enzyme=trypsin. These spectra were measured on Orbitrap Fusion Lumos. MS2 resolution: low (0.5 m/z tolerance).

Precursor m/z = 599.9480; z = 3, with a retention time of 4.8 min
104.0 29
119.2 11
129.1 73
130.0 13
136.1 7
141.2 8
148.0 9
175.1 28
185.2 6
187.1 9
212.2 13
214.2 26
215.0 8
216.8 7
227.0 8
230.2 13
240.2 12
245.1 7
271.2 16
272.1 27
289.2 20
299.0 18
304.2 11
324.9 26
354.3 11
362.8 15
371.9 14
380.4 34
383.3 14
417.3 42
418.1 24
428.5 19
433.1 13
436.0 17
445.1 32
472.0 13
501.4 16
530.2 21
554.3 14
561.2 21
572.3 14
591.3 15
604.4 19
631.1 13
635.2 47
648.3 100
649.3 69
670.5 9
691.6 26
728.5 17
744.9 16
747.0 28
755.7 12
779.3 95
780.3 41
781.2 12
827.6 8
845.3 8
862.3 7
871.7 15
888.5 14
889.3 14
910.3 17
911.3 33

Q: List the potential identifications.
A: {"C[Carbamidomethyl]KQLTQEMM[Oxidation]AEKER": 0.90, "C[Carbamidomethyl]KQLTQEM[Oxidation]MAEKER": 0.05}
The site of the modification is ambiguous.

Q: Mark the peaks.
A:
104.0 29 Imm-M
119.2 11 n/a
129.1 73 n/a
130.0 13 n/a
136.1 7 n/a
141.2 8 n/a
148.0 9 n/a
175.1 28 y1
185.2 6 n/a
187.1 9 n/a
212.2 13 n/a
214.2 26 n/a
215.0 8 n/a
216.8 7 y3++
227.0 8 n/a
230.2 13 n/a
240.2 12 n/a
245.1 7 n/a
271.2 16 n/a
272.1 27 n/a
289.2 20 b2
299.0 18 n/a
304.2 11 y2
324.9 26 n/a
354.3 11 n/a
362.8 15 n/a
371.9 14 n/a
380.4 34 b6++
383.3 14 n/a
417.3 42 b3
418.1 24 n/a
428.5 19 n/a
433.1 13 n/a
436.0 17 n/a
445.1 32 b7++
472.0 13 n/a
501.4 16 n/a
530.2 21 b4
554.3 14 n/a
561.2 21 y4
572.3 14 n/a
591.3 15 n/a
604.4 19 n/a
631.1 13 n/a
635.2 47 y10++
648.3 100 n/a
649.3 69 n/a
670.5 9 n/a
691.6 26 y11++
728.5 17 n/a
744.9 16 n/a
747.0 28 n/a
755.7 12 n/a
779.3 95 y6
780.3 41 y6 13C
781.2 12 n/a
827.6 8 n/a
845.3 8 n/a
862.3 7 n/a
871.7 15 n/a
888.5 14 n/a
889.3 14 n/a
910.3 17 y7
911.3 33 n/a